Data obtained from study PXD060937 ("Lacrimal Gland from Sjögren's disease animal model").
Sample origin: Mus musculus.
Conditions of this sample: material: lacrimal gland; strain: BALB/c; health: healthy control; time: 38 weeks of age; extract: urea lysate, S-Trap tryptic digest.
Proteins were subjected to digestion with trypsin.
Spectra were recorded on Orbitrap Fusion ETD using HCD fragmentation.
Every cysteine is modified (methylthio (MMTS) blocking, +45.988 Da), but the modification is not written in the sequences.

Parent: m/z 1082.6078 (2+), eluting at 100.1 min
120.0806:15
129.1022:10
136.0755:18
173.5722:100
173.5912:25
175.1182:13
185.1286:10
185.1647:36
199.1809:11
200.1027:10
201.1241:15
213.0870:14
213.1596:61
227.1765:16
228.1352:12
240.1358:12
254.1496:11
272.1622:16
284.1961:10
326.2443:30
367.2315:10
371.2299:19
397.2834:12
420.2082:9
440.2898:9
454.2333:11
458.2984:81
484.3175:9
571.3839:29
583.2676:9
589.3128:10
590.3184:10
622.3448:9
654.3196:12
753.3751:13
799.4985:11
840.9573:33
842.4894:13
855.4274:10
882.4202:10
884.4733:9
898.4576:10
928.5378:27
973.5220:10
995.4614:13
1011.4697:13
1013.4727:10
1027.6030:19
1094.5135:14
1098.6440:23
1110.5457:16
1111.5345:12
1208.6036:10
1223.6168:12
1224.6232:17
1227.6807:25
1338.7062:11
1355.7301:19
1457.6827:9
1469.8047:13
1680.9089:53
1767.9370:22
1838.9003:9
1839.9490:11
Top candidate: VLLASPDLQEAVEEVLPTLK (prob. 0.99)
Modified residues: none
Chemical formula: C98H166N22O32
Monoisotopic mass: 2163.2039 Da
Error: -1.3 ppm
Matched intensity: 53%
Protein: Long-chain fatty acid transport protein 2 (Slc27a2, O35488)
Residues: 154-173
Species: Mus musculus
Observed mass: 2163.201 Da
Stretches of unproven order: V1-L2, P6-L8, E14-V15, P17-K20
What each peak is: 458.2984 (y4), 571.3839 (y5), 799.4985 (y7), 928.5378 (y8), 1027.6030 (y9), 1098.6440 (y10), 1227.6807 (y11), 1355.7301 (y12), 1680.9089 (y15), 840.9573 (y15 2+), 1767.9370 (y16), 884.4733 (y16 2+), 213.1596 (b2), 326.2443 (b3), 397.2834 (b4), 484.3175 (b5), 129.1022 (y1-H2O), 440.2898 (y4-H2O), 1338.7062 (y12-NH3), 185.1647 (a2), 185.1286 (LA internal), 199.1809 (LL-CO internal), 213.0870 (PD internal), 227.1765 (LL internal), 254.1496 (LAS-H2O internal), 272.1622 (LAS internal), 454.2333 (PDLQ internal)